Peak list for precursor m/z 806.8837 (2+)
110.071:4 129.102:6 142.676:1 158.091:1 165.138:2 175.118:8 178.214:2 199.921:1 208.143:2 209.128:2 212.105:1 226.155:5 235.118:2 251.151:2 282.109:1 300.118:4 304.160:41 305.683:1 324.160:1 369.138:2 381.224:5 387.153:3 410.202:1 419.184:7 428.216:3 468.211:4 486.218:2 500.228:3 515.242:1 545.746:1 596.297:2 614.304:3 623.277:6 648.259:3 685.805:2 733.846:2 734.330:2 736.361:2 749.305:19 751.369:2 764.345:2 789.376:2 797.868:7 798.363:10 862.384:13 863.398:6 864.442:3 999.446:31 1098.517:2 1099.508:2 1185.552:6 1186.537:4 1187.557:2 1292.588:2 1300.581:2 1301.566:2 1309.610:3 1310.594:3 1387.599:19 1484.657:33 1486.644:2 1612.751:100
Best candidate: KPSDSVHITNDDER 99%
Chemical formula: C65H105N21O27 | Calculated mass: 1611.7489 Da | Error: +2.5 ppm | Matched intensity: 86% | Backbone bonds with an ion: 12 of 13 | Observed mass: 1611.753 Da | Residues whose order the peaks leave open: N10-D11
What each peak is: 110.071 = imm(H), 158.091 = y1-NH3, 175.118 = y1, 208.143 = b2-H2O, 209.128 = b2-NH3, 226.155 = b2, 251.151 = HI internal, 282.109 = PSD-H2O internal, 300.118 = PSD internal, 304.160 = y2, 387.153 = PSDS internal, 410.202 = b4-H2O, 419.184 = y3, 428.216 = b4, 486.218 = PSDSV internal, 500.228 = y8++, 515.242 = b5, 596.297 = b6-H2O, 614.304 = b6, 623.277 = PSDSVH internal, 648.259 = y5, 685.805 = y12-NH3++, 734.330 = y13-NH3++, 749.305 = y6, 751.369 = b7, 797.868 = prec-H2O++, 798.363 = prec-NH3++, 862.384 = y7, 864.442 = b8, 999.446 = y8, 1098.517 = y9, 1185.552 = y10, 1292.588 = b12-NH3, 1300.581 = y11, 1309.610 = b12, 1387.599 = y12, 1484.657 = y13, 1612.751 = prec

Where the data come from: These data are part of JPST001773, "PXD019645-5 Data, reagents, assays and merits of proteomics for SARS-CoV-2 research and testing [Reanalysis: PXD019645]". Proteolytic enzyme: trypsin. Run on Orbitrap Fusion Lumos.